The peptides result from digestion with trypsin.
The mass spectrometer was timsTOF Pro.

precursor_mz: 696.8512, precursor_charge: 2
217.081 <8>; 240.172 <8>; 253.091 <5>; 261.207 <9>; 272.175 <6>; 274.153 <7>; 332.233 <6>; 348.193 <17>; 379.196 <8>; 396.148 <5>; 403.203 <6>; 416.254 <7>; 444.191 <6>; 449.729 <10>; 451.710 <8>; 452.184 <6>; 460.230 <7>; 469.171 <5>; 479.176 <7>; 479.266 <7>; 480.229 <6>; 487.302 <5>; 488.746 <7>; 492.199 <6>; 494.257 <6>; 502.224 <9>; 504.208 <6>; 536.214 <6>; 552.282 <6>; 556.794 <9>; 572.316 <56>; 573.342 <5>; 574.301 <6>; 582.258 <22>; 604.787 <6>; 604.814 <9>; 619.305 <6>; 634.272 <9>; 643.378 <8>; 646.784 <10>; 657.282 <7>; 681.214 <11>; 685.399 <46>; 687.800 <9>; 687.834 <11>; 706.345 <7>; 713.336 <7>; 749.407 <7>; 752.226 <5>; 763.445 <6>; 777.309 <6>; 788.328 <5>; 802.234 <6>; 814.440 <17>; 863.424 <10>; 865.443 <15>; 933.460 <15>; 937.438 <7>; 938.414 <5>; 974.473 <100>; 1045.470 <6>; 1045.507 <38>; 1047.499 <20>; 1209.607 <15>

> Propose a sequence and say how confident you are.
ALYAC(cam)ELTAQPR [very strong, 99%]

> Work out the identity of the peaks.
272.18 is y2 | 572.32 is y5 | 685.40 is y6 | 814.44 is y7 | 974.47 is y8 | 1045.51 is y9 | 604.79 is y10(2+) | 348.19 is b3

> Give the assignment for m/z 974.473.
What appears at m/z 974.473 is y8, namely the last 8 residues (CELTAQPR), charge 1+.

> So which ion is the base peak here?
m/z 974.473 is y8: the last 8 residues (CELTAQPR), charge 1+.

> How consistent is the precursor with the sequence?
Against the calculated m/z of 696.8506, the error is +0.8 ppm.

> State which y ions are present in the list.
y2, y5, y6, y7, y8, y9 and y10.